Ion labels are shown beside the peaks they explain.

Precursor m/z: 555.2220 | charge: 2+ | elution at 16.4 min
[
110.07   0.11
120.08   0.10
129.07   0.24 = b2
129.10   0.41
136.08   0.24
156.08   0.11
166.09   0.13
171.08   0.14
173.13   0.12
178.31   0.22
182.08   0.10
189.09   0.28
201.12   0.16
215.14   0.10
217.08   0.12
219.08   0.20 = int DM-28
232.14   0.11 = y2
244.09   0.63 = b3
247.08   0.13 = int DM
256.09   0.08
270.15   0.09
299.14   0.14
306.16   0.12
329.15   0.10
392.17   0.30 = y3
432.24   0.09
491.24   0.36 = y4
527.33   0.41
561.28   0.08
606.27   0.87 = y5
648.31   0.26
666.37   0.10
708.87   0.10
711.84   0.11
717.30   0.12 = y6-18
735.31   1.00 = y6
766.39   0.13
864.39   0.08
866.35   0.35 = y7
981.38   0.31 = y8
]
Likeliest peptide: GADMEDVC[Carbamidomethyl]GR
Confidence: 0.99
Other possibilities: nothing close
Modified residues: carbamidomethylation on C8 | Chemical formula: C41H68N14O18S2 | Theoretical neutral mass: 1108.4277 Da | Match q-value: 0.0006 | From protein: Apolipoprotein E (APOE, P02649) | Species: Homo sapiens | Specificity: one end was not made by the enzyme | Order not shown by the fragments: G1-A2, G9-R10

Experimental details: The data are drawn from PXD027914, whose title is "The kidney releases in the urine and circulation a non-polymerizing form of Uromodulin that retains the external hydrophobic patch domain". The sample material stems from Homo sapiens. The protein sample was treated with chymotrypsin for digestion. For these spectra the fragmentation method was HCD.